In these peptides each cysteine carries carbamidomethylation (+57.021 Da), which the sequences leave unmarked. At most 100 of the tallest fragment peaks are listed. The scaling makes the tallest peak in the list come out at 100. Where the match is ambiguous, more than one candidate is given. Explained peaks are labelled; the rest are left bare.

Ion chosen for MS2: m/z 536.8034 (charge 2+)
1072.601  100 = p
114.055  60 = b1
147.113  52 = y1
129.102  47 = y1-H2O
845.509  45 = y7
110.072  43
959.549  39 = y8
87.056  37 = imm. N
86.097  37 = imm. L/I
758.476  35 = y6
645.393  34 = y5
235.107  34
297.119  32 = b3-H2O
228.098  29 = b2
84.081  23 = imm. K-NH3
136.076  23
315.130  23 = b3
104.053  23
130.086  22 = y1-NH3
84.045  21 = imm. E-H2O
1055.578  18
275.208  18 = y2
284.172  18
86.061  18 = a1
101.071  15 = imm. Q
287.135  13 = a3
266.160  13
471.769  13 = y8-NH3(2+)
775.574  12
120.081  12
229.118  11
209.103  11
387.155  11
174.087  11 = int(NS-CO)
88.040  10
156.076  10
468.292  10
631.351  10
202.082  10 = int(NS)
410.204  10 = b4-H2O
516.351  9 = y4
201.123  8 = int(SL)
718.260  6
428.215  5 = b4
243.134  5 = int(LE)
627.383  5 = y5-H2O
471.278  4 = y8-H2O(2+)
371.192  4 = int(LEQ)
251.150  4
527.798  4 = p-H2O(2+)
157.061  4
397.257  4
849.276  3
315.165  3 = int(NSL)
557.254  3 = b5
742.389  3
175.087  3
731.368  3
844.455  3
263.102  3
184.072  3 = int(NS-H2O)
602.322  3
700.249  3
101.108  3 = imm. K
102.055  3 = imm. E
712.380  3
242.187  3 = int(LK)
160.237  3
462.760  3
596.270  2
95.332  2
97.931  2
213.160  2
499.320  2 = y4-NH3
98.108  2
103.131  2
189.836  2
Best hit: (+42.01)-ANSLEQLKK (0.99)
Chemical formula: C46H81N13O16
Theoretical neutral mass: 1071.5924 Da
Matched intensity: 71%
Cleavages seen: 7 of 8
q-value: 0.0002
Measured neutral mass: 1071.592 Da
Residues whose order the peaks leave open: Q6-L7

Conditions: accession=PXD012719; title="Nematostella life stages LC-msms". Species of origin: Nematostella vectensis. The digesting enzyme was trypsin. Instrument for these spectra: Q Exactive. Fragment peaks have been charge-reduced to 1+ wherever their charge could be determined.